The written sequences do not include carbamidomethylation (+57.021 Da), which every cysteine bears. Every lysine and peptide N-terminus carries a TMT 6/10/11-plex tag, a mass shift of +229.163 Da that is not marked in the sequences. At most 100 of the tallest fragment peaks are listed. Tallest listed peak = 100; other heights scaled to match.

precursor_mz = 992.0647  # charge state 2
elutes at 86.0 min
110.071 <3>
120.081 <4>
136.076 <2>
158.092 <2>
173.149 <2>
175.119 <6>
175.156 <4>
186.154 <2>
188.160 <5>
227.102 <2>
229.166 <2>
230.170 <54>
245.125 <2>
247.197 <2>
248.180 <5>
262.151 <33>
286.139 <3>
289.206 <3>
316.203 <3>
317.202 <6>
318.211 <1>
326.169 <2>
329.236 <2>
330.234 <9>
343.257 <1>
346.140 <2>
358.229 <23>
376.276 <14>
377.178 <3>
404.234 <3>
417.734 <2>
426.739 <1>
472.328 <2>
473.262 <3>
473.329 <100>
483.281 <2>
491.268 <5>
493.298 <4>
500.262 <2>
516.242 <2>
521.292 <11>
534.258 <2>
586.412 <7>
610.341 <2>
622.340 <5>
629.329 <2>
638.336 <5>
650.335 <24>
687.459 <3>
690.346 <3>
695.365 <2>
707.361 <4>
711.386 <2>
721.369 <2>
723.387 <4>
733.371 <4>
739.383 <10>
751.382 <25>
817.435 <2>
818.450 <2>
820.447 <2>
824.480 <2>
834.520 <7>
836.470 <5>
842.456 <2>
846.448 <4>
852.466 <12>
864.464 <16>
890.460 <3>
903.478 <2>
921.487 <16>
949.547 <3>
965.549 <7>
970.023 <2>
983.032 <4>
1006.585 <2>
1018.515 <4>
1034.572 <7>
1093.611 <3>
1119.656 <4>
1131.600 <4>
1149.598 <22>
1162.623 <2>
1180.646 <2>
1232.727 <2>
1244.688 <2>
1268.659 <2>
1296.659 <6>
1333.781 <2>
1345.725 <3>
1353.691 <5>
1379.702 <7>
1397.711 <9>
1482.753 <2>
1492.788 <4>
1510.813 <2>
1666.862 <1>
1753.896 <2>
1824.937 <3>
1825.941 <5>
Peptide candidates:
- QYETIGLDFTIPK: 99%
Modifications: only the fixed ones; Precursor error: +0.9 ppm; Matched intensity: 65%; Bond coverage: 12 of 12; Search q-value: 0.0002; Measured neutral mass: 1982.115 Da
Ions assigned: y1 376.276; y2 473.329; y3 586.412; y4 687.459; y5 834.520; y6 949.547; y8 1119.656; y10 1333.781; b1 358.229; b2 521.292; b3 650.335; b4 751.382; b5 864.464; b6 921.487; b7 1034.572; b8 1149.598; b9 1296.659; b10 1397.711; b11 1510.813; b4-H2O 733.371; b5-H2O 846.448; b6-H2O 903.478; b8-H2O 1131.600; b10-H2O 1379.702; b11-H2O 1492.788; a1 330.234; a2 493.298; a3 622.340; a4 723.387; a5 836.470; int(GLD) 286.139; imm. F 120.081; imm. Y 136.076; whole tag 230.170

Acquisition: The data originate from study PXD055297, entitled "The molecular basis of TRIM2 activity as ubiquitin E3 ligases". Species in the dataset: Homo sapiens and Mus musculus. Protein digestion was performed with trypsin. Dissociation method: HCD.